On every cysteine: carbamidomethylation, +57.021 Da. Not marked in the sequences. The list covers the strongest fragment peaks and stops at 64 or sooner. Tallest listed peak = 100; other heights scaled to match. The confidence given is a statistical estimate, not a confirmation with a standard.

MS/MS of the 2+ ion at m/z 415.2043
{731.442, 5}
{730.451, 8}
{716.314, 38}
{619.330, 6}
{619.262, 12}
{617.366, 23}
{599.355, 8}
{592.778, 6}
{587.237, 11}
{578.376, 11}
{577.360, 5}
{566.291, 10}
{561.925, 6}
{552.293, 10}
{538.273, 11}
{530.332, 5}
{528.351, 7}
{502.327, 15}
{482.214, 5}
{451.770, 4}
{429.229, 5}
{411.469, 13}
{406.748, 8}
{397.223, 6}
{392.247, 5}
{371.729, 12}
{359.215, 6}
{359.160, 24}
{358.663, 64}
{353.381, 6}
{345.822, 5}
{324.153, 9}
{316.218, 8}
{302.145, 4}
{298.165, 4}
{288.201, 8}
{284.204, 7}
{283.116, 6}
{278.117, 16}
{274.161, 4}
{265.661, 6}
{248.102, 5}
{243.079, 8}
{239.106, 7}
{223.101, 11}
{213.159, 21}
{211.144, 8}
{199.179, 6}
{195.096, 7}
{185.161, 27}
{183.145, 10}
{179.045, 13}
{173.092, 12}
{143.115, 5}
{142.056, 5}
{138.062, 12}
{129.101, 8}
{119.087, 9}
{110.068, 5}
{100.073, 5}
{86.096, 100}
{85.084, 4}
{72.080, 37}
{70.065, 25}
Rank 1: LPGFHVC (confidence 0.80); alternatively anything else (confidence 0.20)
Precursor neutral mass: 828.394 Da
Ion assignments: 86.096 [immonium L/I] | 358.663 [y6 2+] | 716.314 [y6] | 72.080 [immonium V] | 70.065 [immonium P] | 278.117 [y2] | 179.045 [y1] | 619.262 [y5] | 538.273 [internal-PGFHV] | 552.293 [b5] | 211.144 [b2] | 397.223 [b4-H2O]

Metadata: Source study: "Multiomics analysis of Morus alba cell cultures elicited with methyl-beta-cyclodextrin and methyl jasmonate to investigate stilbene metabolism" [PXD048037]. The material is from Morus alba. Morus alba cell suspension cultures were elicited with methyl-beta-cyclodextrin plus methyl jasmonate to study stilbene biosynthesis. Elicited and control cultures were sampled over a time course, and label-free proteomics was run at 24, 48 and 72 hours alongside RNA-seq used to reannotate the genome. Digestion was done with trypsin. MS2 spectra: CID, acquired on 6550 iFunnel Q-TOF LC/MS.